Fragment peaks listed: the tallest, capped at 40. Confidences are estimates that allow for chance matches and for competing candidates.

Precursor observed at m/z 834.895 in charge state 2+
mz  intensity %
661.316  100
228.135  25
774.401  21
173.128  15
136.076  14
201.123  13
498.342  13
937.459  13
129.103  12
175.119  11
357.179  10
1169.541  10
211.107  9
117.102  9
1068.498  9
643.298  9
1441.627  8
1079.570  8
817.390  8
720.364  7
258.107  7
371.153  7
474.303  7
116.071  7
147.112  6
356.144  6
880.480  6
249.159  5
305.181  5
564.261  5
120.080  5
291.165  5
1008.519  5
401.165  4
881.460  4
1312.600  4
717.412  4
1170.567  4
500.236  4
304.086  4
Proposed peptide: VQEE(me)TMYIPGTDGSK (confidence 90%)
Chemical formula: C71H113N17O27S
Theoretical neutral mass: 1667.7713 Da
Share of listed intensity explained: 66%
Bond coverage: 10 of 14
Neutral mass: 1667.775 Da
Order taken from the database: V1-Q2, G10-D12, G13-S14
Marked peaks: 147.112 [y1 +K]; 291.165 [y3 +GS]; 564.261 [y6 +GTD]; 661.316 [y7 +P]; 774.401 [y8 +I]; 937.459 [y9 +Y]; 1068.498 [y10 +M]; 1169.541 [y11 +T]; 1312.600 [y12 +E(me)]; 1441.627 [y13 +E]; 228.135 [b2 +VQ]; 357.179 [b3 +E]; 500.236 [b4 +E(me)]; 129.103 [y1-H2O]; 643.298 [y7-H2O]; 211.107 [b2-NH3]; 258.107 [internal QE]; 371.153 [internal PGTD]; 401.165 [internal QEE(me)]; 136.076 [imm(Y)]

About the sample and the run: Taxon: Maribacter sp. MAR_2009_72. Conditions of this sample: strain: MAR_2009_72 (DSM 29384); material: cells; medium: HaHa_100V with 0.3 g/L casamino acids; treatment: galactose; dose: 2 g/L; time: harvest at OD600 0.25. Enzymatic digestion was performed using trypsin. How were the spectra acquired? On Q Exactive HF, using HCD.